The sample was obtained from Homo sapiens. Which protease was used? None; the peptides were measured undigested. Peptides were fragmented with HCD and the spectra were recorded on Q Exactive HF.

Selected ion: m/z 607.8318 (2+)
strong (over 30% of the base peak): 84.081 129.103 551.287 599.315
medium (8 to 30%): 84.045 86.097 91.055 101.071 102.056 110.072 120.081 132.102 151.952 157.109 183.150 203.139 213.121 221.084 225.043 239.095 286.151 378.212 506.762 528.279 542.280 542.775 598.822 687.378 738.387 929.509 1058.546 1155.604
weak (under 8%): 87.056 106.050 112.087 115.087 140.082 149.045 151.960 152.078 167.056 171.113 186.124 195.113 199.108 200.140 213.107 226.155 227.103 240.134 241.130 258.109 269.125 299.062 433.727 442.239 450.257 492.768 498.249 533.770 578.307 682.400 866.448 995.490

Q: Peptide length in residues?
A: It contains 10 residues.

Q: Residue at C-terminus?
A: It is leucine or isoleucine (L/I).

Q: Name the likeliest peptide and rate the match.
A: RELEARQEAL
Confidence: 0.99

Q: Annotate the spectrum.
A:
mz,ion
132.10,y(1)+
203.14,y(2)+
687.38,y(6)+
929.51,y(8)+
1058.55,y(9)+
286.15,b(2)+
528.28,b(4)+
599.32,b(5)+
378.21,b(6)++
442.24,b(7)++
506.76,b(8)++
542.28,b(9)++
269.13,b(2)-NH3+
738.39,b(6)-NH3+
866.45,b(7)-NH3+
433.73,b(7)-NH3++
995.49,b(8)-NH3+
498.25,b(8)-NH3++
533.77,b(9)-NH3++
598.82,p-H2O++
84.05,immonium E-H2O
86.10,immonium L/I
101.07,immonium Q
102.06,immonium E
112.09,immonium R-NH3

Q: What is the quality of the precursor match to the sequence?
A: Calculated m/z: 607.8280; error: +6.2 ppm.

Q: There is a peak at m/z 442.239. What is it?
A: m/z 442.239 is assigned as b(7)++, that is, the first 7 residues (RELEARQ), charge 2+.

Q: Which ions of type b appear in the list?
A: b2, b4, b5, b6, b7, b8 and b9.